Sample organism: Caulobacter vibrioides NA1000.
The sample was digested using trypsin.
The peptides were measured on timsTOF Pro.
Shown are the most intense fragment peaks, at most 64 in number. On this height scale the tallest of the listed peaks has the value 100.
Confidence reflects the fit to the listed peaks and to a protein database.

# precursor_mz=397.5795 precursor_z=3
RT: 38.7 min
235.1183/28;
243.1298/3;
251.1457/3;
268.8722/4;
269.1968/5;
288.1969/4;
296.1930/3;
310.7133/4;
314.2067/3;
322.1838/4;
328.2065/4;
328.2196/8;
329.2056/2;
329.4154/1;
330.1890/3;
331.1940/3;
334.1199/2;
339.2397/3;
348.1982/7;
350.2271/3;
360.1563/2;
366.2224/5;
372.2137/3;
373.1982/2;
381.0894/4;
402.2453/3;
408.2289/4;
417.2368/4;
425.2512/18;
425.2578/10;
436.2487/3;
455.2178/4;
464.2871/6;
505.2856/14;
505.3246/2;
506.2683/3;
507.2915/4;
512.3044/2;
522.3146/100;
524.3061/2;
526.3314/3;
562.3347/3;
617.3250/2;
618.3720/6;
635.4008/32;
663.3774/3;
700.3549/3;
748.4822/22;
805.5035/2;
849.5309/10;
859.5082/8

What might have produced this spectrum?
ELVTLIPHLR, 99%

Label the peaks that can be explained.
235.12 internal PH; 243.13 b2; 314.21 a3; 408.23 y3-NH3; 425.26 y3; 505.29 y4-NH3; 522.31 y4; 618.37 y5-NH3; 635.40 y5; 748.48 y6; 849.53 y7

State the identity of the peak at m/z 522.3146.
The peak at m/z 522.3146 is assigned to y4, which represents the last 4 residues (PHLR), charge 1+.

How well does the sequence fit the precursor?
Calculated m/z: 397.5800; error: -1.4 ppm.

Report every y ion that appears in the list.
y3, y4, y5, y6 and y7.